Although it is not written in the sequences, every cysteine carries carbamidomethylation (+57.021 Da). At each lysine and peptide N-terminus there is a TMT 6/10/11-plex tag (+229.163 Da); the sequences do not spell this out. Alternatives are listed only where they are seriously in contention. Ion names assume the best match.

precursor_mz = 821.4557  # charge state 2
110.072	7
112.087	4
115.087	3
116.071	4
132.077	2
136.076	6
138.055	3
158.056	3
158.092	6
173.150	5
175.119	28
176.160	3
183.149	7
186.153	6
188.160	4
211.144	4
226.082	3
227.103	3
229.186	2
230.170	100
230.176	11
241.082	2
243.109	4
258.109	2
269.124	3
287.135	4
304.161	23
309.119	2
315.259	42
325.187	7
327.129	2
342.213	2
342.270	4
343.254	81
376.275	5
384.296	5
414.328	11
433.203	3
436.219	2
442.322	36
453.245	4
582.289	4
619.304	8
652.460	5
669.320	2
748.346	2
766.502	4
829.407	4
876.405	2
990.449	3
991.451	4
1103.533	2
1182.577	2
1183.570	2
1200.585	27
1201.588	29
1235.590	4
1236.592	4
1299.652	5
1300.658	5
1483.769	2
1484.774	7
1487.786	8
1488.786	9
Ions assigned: 112.087: immonium R-NH3 | 158.092: y1-NH3 | 175.119: y1 | 183.149: PL-CO internal | 211.144: PL internal | 230.170: intact tag | 243.109: NQ internal | 258.109: QE internal | 287.135: y2-NH3 | 304.161: y2 | 315.259: a1 | 325.187: PLN internal | 343.254: b1 | 414.328: a2 | 433.203: y3 | 442.322: b2 | 453.245: PLNQ internal | 582.289: PLNQE internal | 619.304: y5 | 652.460: b4 | 669.320: PLNQES internal | 748.346: y6 | 766.502: b5 | 876.405: y7 | 990.449: y8 | 991.451: y8 isotope | 1103.533: y9 | 1182.577: y10-H2O | 1200.585: y10 | 1201.588: y10 isotope | 1299.652: y11 | 1300.658: y11 isotope
Leading candidate: LVPLNQESVEER
Assignment confidence: 0.99
PTMs: only the fixed ones; Elemental formula: C68[13C]4H121N18[15N]O24; Theoretical neutral mass: 1640.8936 Da; Explained intensity: 78%; Cleavages seen: 10 of 11; Neutral mass: 1640.897 Da; Residues whose order the peaks leave open: S8-V9

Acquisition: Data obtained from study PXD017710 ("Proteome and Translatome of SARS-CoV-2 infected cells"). The sample under study is from Homo sapiens. Recorded for this sample: run type: fraction series; material: cells; fraction: 2. Digestion of the proteins employed trypsin. Mass spectrometer: Q Exactive HF. Fragmentation method: HCD.